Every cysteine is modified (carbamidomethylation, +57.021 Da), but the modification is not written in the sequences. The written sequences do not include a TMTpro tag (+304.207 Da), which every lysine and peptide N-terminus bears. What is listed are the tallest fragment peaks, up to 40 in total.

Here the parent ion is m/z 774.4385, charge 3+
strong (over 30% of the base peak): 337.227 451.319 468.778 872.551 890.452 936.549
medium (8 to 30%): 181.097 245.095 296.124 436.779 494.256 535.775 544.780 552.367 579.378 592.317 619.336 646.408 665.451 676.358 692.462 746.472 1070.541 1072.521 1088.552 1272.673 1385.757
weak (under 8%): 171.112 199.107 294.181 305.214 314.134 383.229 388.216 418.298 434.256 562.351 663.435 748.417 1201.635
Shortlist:
#1 ENAGVDPTLAIPM[Oxidation]IQK | confident, 99%
Modified residues: oxidation on M13
Calculated monoisotopic mass: 2320.2958 Da
Explained intensity: 73%
Bond coverage: 11 of 15
Organism: Homo sapiens
Neutral mass: 2320.294 Da
Matched peaks: 171.112 is internal PT-CO, 181.097 is internal PT-H2O, 199.107 is internal PT, 245.095 is internal PM[Oxidation], 296.124 is internal DPT-H2O, 305.214 is intact tag, 314.134 is internal DPT, 383.229 is internal PTLA, 434.256 is b1, 436.779 is y5-CH4SO^2, 451.319 is y1, 468.778 is y5^2, 562.351 is y2-NH3, 579.378 is y2, 619.336 is b3, 676.358 is b4, 692.462 is y3, 872.551 is y5-CH4SO, 890.452 is b6, 936.549 is y5, 1070.541 is b8-H2O, 1088.552 is b8, 1201.635 is b9, 1272.673 is b10, 1385.757 is b11

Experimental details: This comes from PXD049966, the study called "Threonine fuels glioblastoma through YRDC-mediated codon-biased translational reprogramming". Sampled organism(s): Homo sapiens. Conditions of this sample: strain: GSC456; material: glioblastoma stem cells; health: glioblastoma; fraction: 04. The proteins were cleaved with trypsin. How were the spectra acquired? On Orbitrap Fusion Lumos, using HCD.